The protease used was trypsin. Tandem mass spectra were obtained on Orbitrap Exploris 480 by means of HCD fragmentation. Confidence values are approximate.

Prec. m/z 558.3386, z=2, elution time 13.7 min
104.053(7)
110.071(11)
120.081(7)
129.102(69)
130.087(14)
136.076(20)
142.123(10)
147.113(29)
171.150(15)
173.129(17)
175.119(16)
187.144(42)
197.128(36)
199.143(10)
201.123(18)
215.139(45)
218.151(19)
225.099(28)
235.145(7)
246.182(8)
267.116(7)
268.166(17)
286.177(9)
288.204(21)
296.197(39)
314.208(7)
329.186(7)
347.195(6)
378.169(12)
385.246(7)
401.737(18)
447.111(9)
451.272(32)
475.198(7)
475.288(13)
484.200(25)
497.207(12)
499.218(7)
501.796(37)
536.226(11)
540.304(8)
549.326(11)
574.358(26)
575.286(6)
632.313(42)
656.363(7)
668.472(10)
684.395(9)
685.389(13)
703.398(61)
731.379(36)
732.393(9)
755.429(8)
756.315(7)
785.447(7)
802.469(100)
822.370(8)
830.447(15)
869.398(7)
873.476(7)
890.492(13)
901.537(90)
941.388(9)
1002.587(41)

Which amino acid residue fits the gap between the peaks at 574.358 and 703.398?
The gap is 129.040, which matches glutamate (E), residue mass 129.043.

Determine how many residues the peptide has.
Peptide length = 10 residues.

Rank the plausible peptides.
ITVVEVKEAK
Confidence: firm, 99%
Other candidates: none in contention

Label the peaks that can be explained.
m/z 129.102: y1-H2O+
m/z 130.087: y1-NH3+
m/z 147.113: y1+
m/z 171.150: int. VV-CO
m/z 187.144: a2+
m/z 197.128: b2-H2O+
m/z 199.143: int. VV
m/z 201.123: y2-NH3+
m/z 215.139: b2+
m/z 218.151: y2+
m/z 296.197: b3-H2O+
m/z 314.208: b3+
m/z 329.186: y3-H2O+
m/z 347.195: y3+
m/z 385.246: b7++
m/z 401.737: y7++
m/z 451.272: y8++
m/z 475.288: y4+
m/z 501.796: y9++
m/z 574.358: y5+
m/z 685.389: y6-H2O+
m/z 703.398: y6+
m/z 785.447: y7-NH3+
m/z 802.469: y7+
m/z 901.537: y8+
m/z 1002.587: y9+

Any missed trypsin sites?
1, C-terminal to K7.

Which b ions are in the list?
b2, b3 and b7.

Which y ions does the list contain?
y1, y2, y3, y4, y5, y6, y7, y8 and y9.

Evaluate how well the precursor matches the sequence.
The theoretical m/z is 558.3372, which gives an error of +2.6 ppm.